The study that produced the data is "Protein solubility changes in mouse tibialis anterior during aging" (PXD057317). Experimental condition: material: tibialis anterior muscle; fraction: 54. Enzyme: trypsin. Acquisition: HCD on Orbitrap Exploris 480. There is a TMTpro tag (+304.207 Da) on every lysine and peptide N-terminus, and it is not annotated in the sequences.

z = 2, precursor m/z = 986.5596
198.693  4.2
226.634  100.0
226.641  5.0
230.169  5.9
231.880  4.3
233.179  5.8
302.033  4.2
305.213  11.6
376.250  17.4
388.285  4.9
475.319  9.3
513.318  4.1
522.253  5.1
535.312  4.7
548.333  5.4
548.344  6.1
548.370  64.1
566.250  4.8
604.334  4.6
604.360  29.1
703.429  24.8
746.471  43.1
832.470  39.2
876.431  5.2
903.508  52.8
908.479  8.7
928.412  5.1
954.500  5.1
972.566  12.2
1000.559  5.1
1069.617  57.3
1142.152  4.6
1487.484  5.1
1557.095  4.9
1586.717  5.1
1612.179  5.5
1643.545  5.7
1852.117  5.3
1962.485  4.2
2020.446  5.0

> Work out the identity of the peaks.
- 548.37: y(2)
- 1069.62: y(7)
- 903.51: b(6)
- 746.47: y(4)
- 832.47: b(5)
- 604.36: b(3)
- 703.43: b(4)
- 376.25: b(1)
- 972.57: y(6)
- 305.21: tag ion
- 475.32: b(2)
- 522.25: int(PPEPT)
- 1000.56: b(7)
- 535.31: y(7)++

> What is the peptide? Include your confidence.
AVEVEAPPEPTPK
Estimated probability: 99%

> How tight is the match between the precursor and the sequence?
The error is -6.5 ppm, given a calculated m/z of 986.5660.